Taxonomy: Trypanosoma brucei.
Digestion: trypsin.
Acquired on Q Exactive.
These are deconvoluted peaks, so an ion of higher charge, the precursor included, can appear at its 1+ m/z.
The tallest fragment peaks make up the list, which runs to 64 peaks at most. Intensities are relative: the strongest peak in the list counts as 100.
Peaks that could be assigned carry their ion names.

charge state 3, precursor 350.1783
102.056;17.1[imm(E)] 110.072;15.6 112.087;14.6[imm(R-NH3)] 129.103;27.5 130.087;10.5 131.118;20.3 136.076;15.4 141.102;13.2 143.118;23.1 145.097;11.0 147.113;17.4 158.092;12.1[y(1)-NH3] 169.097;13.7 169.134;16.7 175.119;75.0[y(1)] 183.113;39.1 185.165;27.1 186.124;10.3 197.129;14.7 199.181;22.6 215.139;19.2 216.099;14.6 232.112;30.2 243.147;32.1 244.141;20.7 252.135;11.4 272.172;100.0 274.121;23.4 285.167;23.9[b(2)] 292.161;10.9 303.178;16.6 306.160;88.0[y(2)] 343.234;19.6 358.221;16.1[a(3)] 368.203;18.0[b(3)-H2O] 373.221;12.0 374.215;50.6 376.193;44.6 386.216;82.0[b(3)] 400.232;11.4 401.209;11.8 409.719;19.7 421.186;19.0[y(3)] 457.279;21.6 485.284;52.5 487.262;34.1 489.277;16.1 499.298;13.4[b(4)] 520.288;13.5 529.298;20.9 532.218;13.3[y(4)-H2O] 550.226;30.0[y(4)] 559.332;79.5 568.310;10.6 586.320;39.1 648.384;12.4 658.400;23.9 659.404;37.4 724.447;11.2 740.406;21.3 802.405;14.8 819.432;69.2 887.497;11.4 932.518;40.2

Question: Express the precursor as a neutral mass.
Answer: Evaluating 3 × (m/z − 1.00728) gives 1047.513 Da.

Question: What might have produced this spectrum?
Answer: RQTLEDMR
Probability: 99%
Other contenders: n/a

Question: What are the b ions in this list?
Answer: b2, b3 and b4.

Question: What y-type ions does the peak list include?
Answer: y1, y2, y3 and y4.